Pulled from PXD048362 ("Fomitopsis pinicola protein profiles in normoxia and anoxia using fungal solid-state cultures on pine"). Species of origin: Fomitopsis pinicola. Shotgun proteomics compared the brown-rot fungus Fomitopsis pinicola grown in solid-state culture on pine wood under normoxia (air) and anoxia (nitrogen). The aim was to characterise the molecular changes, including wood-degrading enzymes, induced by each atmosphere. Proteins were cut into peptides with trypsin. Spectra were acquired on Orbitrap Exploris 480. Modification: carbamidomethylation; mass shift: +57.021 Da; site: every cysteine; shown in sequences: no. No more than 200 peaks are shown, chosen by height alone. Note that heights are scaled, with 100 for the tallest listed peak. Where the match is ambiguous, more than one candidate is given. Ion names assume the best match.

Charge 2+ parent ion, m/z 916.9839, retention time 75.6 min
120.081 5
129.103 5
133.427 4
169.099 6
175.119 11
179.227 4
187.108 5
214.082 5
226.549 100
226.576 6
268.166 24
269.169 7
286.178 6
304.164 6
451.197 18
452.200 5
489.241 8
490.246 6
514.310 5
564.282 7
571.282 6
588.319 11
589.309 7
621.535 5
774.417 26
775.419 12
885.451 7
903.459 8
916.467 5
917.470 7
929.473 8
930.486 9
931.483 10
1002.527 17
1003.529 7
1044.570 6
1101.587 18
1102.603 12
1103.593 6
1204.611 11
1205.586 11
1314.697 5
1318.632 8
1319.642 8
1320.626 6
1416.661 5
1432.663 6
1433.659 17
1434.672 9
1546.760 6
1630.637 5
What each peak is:
y4	451.197
y5	564.282
y7	774.417
y8	903.459
y9	1002.527
y10	1101.587
y12	1314.697
b9	930.486
y1-H2O	129.103
y2-NH3	187.108
y8-H2O	885.451
imm(F)	120.081
y4 iso1	452.200
y7 iso1	775.419
b9 iso1	931.483
y9 iso1	1003.529
Best candidate: FSVGQNVVVEPLISCGK
P(correct): 90%
Runners-up: n/a
Mods: only the fixed ones; Chemical formula: C81H133N21O25S; Mass error: +1.7 ppm; Share of listed intensity explained: 31%; Backbone bonds with an ion: 7 of 16; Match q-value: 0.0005; Observed mass: 1831.953 Da; Stretches of unproven order: F1-Q5, N6-V7, P11-L12, S14-K17